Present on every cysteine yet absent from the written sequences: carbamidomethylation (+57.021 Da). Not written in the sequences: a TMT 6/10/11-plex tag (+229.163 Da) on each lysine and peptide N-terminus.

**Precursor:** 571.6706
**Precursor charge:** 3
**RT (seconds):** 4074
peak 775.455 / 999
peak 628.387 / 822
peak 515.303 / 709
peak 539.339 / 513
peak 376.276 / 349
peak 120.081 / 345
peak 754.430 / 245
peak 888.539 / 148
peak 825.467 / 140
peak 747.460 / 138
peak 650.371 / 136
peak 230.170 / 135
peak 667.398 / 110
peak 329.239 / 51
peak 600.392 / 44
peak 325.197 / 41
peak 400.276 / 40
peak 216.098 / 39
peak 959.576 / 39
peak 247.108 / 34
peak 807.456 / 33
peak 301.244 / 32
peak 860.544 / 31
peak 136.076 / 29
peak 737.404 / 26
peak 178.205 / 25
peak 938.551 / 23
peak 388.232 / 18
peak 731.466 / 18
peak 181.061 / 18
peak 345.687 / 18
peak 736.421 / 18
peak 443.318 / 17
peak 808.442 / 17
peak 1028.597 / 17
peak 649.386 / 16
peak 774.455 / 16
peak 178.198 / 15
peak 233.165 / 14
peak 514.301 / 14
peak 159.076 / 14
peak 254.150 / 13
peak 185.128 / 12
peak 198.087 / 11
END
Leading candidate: VADIFLASQYK (confidence 99%)
Mods: only the fixed ones
Intensity explained: 95%
Bond coverage: 10 of 10
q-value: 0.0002
Organism: Mus musculus
Observed mass: 1711.990 Da
Residues whose order the peaks leave open: none
Marked peaks: [(120.081, "imm(F)"), (136.076, "imm(Y)"), (159.076, "internal AS"), (185.128, "internal LA"), (198.087, "internal SQ-18"), (216.098, "internal SQ"), (230.170, "intact tag"), (301.244, "a1"), (329.239, "b1"), (376.276, "y1"), (400.276, "b2"), (515.303, "b3"), (539.339, "y2"), (600.392, "a4"), (628.387, "b4"), (649.386, "y3-18"), (650.371, "y3-17"), (667.398, "y3"), (736.421, "y4-18"), (737.404, "y4-17"), (747.460, "a5"), (754.430, "y4"), (775.455, "b5"), (807.456, "y5-18"), (808.442, "y5-17"), (825.467, "y5"), (860.544, "a6"), (888.539, "b6"), (938.551, "y6"), (959.576, "b7"), (1028.597, "b8-18")]

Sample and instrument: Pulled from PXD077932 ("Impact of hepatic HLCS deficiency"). Sample source (organism): Mus musculus. Conditions of this sample: run type: fraction series; material: liver; genotype: Hlcs floxed; time: 24 h fasted; tmt mix: eGFP-injected control and iCre-injected Hlcs liver knockout; fraction: 12. The digesting enzyme was trypsin. MS instrument: Orbitrap Fusion Lumos | fragmentation: HCD.